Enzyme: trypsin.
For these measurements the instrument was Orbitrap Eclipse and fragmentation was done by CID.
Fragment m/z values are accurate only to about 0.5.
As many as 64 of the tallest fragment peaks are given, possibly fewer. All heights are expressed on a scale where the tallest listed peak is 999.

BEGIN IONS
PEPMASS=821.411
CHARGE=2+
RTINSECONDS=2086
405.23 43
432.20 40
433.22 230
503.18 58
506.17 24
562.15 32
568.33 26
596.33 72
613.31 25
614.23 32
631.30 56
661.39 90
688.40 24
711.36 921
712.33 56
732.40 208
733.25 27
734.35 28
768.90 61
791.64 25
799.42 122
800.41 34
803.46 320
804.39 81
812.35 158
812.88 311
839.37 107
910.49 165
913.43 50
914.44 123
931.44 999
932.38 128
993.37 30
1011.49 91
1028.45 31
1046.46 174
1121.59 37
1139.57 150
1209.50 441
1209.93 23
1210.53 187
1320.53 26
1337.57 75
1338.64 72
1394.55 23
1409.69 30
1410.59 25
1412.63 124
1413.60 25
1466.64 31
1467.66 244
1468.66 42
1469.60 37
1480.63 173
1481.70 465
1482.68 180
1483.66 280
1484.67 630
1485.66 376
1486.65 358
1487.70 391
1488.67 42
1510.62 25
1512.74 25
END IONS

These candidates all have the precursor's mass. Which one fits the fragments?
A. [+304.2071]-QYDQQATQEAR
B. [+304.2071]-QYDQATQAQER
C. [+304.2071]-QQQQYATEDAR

B, [+304.2071]-QYDQATQAQER. Count of matched b and y ions: 11 for A, 18 for B and 3 for C.

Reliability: high
Peak identities: {"931.44": "y8", "711.36": "b3", "1209.50": "y10", "803.46": "y7", "1467.66": "b10", "433.22": "b1", "732.40": "y6", "1046.46": "y9", "910.49": "b5", "812.35": "prec-H2O^2+", "1139.57": "b7", "932.38": "y8 isotope", "914.44": "y8-NH3", "839.37": "b4", "1011.49": "b6", "804.39": "y7 isotope", "596.33": "b2", "1338.64": "b9", "503.18": "y4", "631.30": "y5", "712.33": "b3 isotope", "913.43": "y8-H2O", "405.23": "a1", "1468.66": "b10 isotope", "432.20": "y3", "1121.59": "b7-H2O", "614.23": "y5-NH3", "1028.45": "y9-H2O", "733.25": "y6 isotope", "1320.53": "b9-H2O", "568.33": "a2", "613.31": "y5-H2O"}